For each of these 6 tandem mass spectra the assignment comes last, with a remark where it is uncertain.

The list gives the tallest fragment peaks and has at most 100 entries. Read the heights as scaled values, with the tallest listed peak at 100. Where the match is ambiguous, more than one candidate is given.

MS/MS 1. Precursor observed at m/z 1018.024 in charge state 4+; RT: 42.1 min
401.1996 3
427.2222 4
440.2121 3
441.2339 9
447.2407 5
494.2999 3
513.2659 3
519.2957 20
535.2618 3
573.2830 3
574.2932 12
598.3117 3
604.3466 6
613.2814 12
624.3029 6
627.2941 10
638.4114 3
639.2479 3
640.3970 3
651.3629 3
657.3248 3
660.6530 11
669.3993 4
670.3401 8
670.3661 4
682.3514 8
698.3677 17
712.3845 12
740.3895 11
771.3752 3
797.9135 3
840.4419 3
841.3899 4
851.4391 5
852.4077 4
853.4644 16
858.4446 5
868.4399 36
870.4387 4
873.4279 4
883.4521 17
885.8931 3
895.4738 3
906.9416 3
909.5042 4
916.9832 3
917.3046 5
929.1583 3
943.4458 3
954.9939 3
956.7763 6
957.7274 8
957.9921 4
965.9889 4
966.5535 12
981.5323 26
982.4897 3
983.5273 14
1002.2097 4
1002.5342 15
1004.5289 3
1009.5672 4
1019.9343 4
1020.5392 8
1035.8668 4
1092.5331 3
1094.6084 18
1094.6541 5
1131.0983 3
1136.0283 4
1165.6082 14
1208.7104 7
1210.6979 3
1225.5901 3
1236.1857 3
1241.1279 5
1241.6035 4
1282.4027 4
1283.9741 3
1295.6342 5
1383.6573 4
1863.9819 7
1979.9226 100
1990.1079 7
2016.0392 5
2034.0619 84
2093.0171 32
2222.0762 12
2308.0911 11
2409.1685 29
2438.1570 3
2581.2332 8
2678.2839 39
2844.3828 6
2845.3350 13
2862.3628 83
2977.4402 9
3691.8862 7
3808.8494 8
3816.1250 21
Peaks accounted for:
m/z 447.2407: y3
m/z 852.4077: y6
m/z 1979.9226: y16
m/z 660.6530: y16+++
m/z 2093.0171: y17
m/z 2308.0911: y19
m/z 2409.1685: y20
m/z 2581.2332: y22
m/z 2678.2839: y23
m/z 2862.3628: y25
m/z 853.4644: b8
m/z 966.5535: b9
m/z 1094.6084: b10
m/z 2844.3828: y25-H2O
m/z 2845.3350: y25-NH3
m/z 441.2339: internal PTLE
Top hit: IIPTLEEGLQLPSPTATSQLPLE(me)SDAVEC(cam)LNYQHYK
Assignment confidence: 0.15
Competing matches: IIPTLEEGLQLPSPTATSQLPLESDAVE(me)C(cam)LNYQHYK - 0.15; IIPTLEEGLQLPSPTATSQLPLESD(me)AVEC(cam)LNYQHYK - 0.10

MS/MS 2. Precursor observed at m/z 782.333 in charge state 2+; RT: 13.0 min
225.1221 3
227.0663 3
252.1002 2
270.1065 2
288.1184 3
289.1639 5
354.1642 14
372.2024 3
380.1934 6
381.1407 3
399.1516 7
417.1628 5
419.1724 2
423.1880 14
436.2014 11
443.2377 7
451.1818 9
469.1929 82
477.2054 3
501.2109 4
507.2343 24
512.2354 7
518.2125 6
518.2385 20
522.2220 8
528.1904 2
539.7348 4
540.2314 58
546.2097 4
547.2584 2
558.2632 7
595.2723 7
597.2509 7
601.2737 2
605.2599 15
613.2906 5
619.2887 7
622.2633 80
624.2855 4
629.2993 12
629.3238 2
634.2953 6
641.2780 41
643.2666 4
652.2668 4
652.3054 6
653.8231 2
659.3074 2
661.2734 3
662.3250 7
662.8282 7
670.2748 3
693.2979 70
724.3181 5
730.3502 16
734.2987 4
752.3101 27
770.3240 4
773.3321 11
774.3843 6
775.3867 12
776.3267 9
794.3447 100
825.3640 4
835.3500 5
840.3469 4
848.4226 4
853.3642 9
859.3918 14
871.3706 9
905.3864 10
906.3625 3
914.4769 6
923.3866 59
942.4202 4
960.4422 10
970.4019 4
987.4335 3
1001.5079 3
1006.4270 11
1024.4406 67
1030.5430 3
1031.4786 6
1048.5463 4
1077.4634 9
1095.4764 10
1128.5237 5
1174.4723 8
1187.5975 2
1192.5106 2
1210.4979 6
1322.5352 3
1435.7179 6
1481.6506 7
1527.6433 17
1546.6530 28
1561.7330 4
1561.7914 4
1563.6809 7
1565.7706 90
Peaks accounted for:
m/z 289.1639: y2
m/z 436.2014: y3
m/z 507.2343: y4
m/z 622.2633: y5
m/z 693.2979: y6
m/z 794.3447: y7
m/z 923.3866: y8
m/z 1024.4406: y9
m/z 1095.4764: y10
m/z 1210.4979: y11
m/z 670.2748: y12++
m/z 225.1221: b2
m/z 354.1642: b3
m/z 469.1929: b4
m/z 540.2314: b5
m/z 641.2780: b6
m/z 770.3240: b7
m/z 871.3706: b8
m/z 942.4202: b9
m/z 372.2024: y3-CH4SO
m/z 419.1724: y3-NH3
m/z 443.2377: y4-CH4SO
m/z 558.2632: y5-CH4SO
m/z 629.2993: y6-CH4SO
m/z 730.3502: y7-CH4SO
m/z 776.3267: y7-H2O
m/z 859.3918: y8-CH4SO
m/z 905.3864: y8-H2O
m/z 906.3625: y8-NH3
m/z 960.4422: y9-CH4SO
m/z 1006.4270: y9-H2O
m/z 1031.4786: y10-CH4SO
m/z 1077.4634: y10-H2O
m/z 539.7348: y10-NH3++
m/z 597.2509: y11-NH3++
m/z 1322.5352: y12-NH3
m/z 661.2734: y12-H2O++
m/z 451.1818: b4-H2O
m/z 522.2220: b5-H2O
m/z 752.3101: b7-H2O
m/z 853.3642: b8-H2O
m/z 512.2354: a5
m/z 773.3321: precursor-H2O++
m/z 270.1065: internal DAT-H2O
m/z 288.1184: internal DAT
m/z 417.1628: internal EDAT
Top hit: (pyro)-ELEDATETADAM(ox)NR
Assignment confidence: 0.75

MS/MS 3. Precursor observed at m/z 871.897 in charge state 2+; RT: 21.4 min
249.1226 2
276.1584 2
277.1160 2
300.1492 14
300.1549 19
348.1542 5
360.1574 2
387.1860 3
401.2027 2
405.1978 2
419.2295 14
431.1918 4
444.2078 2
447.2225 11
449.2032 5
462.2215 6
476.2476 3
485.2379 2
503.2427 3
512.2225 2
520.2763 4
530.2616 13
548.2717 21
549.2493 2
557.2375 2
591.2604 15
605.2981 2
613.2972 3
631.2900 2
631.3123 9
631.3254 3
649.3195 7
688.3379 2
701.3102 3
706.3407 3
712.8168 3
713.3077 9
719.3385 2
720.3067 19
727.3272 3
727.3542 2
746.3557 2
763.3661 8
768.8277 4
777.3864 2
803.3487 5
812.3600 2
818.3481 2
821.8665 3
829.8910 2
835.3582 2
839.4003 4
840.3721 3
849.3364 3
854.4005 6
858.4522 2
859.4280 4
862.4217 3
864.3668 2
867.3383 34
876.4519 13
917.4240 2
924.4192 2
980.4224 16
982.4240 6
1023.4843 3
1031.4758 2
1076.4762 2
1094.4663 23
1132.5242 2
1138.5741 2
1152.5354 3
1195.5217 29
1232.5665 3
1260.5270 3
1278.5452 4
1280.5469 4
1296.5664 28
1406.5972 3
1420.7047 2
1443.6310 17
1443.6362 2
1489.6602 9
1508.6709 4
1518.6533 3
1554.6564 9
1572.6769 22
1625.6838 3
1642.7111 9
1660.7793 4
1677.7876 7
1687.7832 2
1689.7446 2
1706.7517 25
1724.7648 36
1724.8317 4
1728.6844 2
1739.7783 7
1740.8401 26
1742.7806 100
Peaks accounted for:
m/z 276.1584: y2
m/z 462.2215: y3
m/z 591.2604: y4
m/z 720.3067: y5
m/z 867.3383: y6
m/z 980.4224: y7
m/z 1094.4663: y8
m/z 1195.5217: y9
m/z 1296.5664: y10
m/z 1443.6310: y11
m/z 1572.6769: y12
m/z 300.1549: b3
m/z 447.2225: b4
m/z 548.2717: b5
m/z 649.3195: b6
m/z 763.3661: b7
m/z 876.4519: b8
m/z 1023.4843: b9
m/z 1152.5354: b10
m/z 444.2078: y3-H2O
m/z 803.3487: y6-CH4SO
m/z 849.3364: y6-H2O
m/z 1076.4762: y8-H2O
m/z 1232.5665: y10-CH4SO
m/z 1278.5452: y10-H2O
m/z 713.3077: y11-H2O++
m/z 1508.6709: y12-CH4SO
m/z 1554.6564: y12-H2O
m/z 1625.6838: y13-H2O
m/z 530.2616: b5-H2O
m/z 631.3123: b6-H2O
m/z 858.4522: b8-H2O
m/z 859.4280: b8-NH3
m/z 419.2295: a4
m/z 520.2763: a5
m/z 1742.7806: precursor
m/z 249.1226: internal FT
m/z 348.1542: internal AEF
m/z 449.2032: internal AEFT
Top hit: VAEFTTNLM(ox)EEE(cam)EK
Assignment confidence: 0.45
Competing matches: VAEFTTNLM(ox)EE(cam)EEK - 0.20; VAEFTTNLM(ox)EEEE(cam)K - 0.10

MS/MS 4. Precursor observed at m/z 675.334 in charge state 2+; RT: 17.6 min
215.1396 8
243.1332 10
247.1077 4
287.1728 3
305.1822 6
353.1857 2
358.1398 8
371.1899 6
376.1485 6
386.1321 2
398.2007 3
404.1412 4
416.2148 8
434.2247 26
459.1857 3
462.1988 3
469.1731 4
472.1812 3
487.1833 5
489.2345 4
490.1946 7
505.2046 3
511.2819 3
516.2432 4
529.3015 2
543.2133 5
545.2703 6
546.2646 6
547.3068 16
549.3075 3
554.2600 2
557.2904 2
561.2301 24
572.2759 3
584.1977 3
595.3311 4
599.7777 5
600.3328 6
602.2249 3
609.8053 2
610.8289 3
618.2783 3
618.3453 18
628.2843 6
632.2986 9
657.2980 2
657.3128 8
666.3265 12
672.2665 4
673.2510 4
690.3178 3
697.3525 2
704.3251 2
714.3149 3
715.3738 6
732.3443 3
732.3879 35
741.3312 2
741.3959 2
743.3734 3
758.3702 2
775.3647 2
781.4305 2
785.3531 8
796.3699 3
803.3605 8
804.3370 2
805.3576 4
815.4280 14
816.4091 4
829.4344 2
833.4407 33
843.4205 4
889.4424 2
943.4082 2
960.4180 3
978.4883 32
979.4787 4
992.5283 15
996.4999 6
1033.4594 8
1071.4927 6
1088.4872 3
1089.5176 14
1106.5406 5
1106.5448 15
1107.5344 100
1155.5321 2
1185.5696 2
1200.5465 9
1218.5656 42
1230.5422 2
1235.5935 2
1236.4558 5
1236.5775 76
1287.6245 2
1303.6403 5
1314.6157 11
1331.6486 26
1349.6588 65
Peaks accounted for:
m/z 305.1822: y3
m/z 434.2247: y4
m/z 547.3068: y5
m/z 618.3453: y6
m/z 732.3879: y7
m/z 833.4407: y8
m/z 996.4999: y9
m/z 1107.5344: y10
m/z 1236.5775: y11
m/z 243.1332: b2
m/z 618.2783: b5
m/z 803.3605: b7
m/z 287.1728: y3-H2O
m/z 416.2148: y4-H2O
m/z 529.3015: y5-H2O
m/z 600.3328: y6-H2O
m/z 815.4280: y8-H2O
m/z 816.4091: y8-NH3
m/z 978.4883: y9-H2O
m/z 979.4787: y9-NH3
m/z 1089.5176: y10-H2O
m/z 545.2703: y10-H2O++
m/z 1218.5656: y11-H2O
m/z 714.3149: b6-H2O
m/z 785.3531: b7-H2O
m/z 215.1396: a2
m/z 775.3647: a7
m/z 666.3265: precursor-H2O++
m/z 1349.6588: precursor
m/z 358.1398: internal Q(-nh3)YT-H2O
m/z 371.1899: internal AIEG
m/z 376.1485: internal Q(-nh3)YT
m/z 490.1946: internal Q(-nh3)YTN
Top hit: LEQ(-nh3)YTNAIEGTK
Assignment confidence: 0.75

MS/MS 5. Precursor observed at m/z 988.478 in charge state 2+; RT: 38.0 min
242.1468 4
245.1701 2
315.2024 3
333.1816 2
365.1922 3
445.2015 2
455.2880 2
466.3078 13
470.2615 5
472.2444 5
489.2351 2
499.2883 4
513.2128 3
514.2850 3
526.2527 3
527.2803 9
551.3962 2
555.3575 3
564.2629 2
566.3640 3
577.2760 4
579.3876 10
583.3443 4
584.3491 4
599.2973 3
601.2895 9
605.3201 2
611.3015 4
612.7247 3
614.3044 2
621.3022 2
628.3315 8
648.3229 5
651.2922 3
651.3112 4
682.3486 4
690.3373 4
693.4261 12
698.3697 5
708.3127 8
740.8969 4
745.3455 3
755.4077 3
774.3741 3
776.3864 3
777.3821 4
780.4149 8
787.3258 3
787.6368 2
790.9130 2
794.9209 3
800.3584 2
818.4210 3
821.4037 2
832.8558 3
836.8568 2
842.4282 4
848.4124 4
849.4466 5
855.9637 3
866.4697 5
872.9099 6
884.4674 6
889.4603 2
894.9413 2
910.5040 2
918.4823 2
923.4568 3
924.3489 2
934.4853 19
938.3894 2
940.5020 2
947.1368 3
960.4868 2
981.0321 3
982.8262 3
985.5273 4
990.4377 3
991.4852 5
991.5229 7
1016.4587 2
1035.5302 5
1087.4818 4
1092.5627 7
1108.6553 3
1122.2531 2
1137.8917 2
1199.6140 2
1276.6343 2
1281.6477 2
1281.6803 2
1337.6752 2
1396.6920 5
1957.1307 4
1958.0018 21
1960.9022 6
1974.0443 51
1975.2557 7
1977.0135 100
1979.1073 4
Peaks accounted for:
m/z 333.1816: y3
m/z 577.2760: y5
m/z 648.3229: y6
m/z 776.3864: y7
m/z 889.4603: y8
m/z 472.2444: b4
m/z 601.2895: b5
m/z 1087.4818: b9
m/z 315.2024: a3
Top hit: TQLEELEDELQATE(me)DAK
Assignment confidence: 0.35

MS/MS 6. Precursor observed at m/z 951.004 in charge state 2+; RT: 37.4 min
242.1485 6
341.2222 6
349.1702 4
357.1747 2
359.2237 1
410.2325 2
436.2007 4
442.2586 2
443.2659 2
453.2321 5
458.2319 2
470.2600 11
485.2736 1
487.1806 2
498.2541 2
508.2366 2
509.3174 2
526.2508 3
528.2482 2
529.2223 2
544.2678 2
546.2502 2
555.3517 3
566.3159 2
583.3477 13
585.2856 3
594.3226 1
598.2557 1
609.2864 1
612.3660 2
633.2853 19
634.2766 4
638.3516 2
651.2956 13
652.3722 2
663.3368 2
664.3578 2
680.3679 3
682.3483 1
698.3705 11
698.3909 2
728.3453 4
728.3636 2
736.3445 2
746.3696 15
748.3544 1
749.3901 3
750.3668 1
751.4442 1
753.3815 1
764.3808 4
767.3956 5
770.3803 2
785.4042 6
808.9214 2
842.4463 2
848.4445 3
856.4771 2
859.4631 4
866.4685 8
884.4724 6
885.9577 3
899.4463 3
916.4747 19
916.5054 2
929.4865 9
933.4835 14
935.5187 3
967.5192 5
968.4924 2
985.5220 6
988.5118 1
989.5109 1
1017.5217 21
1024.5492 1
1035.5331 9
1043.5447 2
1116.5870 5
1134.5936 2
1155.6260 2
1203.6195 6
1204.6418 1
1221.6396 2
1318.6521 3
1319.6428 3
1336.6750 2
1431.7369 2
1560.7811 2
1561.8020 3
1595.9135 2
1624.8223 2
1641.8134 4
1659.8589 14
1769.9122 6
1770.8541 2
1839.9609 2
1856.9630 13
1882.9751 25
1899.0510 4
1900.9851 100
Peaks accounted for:
m/z 349.1702: y3
m/z 546.2502: y5
m/z 633.2853: y6
m/z 746.3696: y7
m/z 859.4631: y8
m/z 916.4747: y9
m/z 1017.5217: y10
m/z 1116.5870: y11
m/z 1203.6195: y12
m/z 1318.6521: y13
m/z 1431.7369: y14
m/z 1560.7811: y15
m/z 1659.8589: y16
m/z 242.1485: b2
m/z 341.2222: b3
m/z 470.2600: b4
m/z 583.3477: b5
m/z 698.3705: b6
m/z 785.4042: b7
m/z 884.4724: b8
m/z 985.5220: b9
m/z 1155.6260: b11
m/z 528.2482: y5-H2O
m/z 529.2223: y5-NH3
m/z 728.3636: y7-H2O
m/z 899.4463: y9-NH3
m/z 1641.8134: y16-H2O
m/z 1769.9122: y17-H2O
m/z 1770.8541: y17-NH3
m/z 885.9577: y17-NH3++
m/z 453.2321: b4-NH3
m/z 566.3159: b5-NH3
m/z 680.3679: b6-H2O
m/z 767.3956: b7-H2O
m/z 866.4685: b8-H2O
m/z 967.5192: b9-H2O
m/z 968.4924: b9-NH3
m/z 1024.5492: b10-H2O
m/z 555.3517: a5
m/z 856.4771: a8
m/z 1900.9851: precursor
m/z 357.1747: internal QVE
Top hit: LQVELDSVTGLLSQS(-h2o)DSK
Assignment confidence: 0.35
Competing matches: LQVELDSVTGLLS(-h2o)QSDSK - 0.30

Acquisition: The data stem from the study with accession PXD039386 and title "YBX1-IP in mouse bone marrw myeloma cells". The sample was taken from Mus musculus. Sample details: material: bone marrow myeloma cells; treatment: immunoprecipitation with anti-YBX1 antibody; extract: YBX1 immunoprecipitate, in-gel trypsin digest. The digesting enzyme was trypsin. Tandem mass spectra were obtained on Q Exactive HF by means of CID fragmentation.